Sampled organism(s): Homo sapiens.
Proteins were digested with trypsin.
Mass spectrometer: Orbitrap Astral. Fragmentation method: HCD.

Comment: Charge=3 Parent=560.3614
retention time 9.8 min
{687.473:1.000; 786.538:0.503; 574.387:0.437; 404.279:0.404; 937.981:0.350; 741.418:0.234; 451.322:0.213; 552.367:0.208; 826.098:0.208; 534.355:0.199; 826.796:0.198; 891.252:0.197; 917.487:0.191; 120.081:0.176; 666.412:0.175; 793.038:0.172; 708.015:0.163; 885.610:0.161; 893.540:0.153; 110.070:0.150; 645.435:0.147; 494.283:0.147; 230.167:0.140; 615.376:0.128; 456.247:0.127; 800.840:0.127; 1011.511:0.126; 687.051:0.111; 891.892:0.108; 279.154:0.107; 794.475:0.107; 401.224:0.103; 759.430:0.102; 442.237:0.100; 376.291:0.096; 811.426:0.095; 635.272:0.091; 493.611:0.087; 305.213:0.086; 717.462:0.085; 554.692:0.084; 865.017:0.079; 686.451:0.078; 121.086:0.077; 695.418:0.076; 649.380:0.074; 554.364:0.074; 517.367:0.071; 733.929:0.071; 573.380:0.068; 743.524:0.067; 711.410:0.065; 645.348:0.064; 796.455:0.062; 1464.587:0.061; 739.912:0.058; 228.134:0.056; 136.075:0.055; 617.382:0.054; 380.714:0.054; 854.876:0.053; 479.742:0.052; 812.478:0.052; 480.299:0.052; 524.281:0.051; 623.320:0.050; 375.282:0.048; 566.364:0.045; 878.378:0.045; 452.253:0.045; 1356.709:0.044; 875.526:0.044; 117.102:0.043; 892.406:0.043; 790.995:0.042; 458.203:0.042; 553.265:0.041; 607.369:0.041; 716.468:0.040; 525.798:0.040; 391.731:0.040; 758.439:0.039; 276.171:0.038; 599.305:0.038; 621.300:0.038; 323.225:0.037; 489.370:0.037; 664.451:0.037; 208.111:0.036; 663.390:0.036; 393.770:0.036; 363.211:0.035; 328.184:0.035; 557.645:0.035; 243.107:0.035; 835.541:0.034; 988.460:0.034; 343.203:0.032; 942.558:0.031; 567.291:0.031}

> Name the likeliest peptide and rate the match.
[TMTpro]-VLGIVVQNTK[TMTpro] (99%)

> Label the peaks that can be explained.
[(687.473, "b4"), (786.538, "b5"), (574.387, "b3"), (404.279, "b1"), (451.322, "y1"), (552.367, "y2"), (534.355, "y2-H2O"), (666.412, "y3"), (885.610, "b6"), (893.540, "y5"), (794.475, "y4"), (376.291, "a1"), (305.213, "cleaved tag"), (554.692, "prec-NH3(3+)"), (649.380, "y3-NH3"), (554.364, "prec-H2O(3+)"), (517.367, "b2"), (875.526, "y5-H2O"), (489.370, "a2")]

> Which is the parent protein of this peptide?
Adhesion G-protein coupled receptor G1 (ADGRG1, Q9Y653), residues 312 to 321.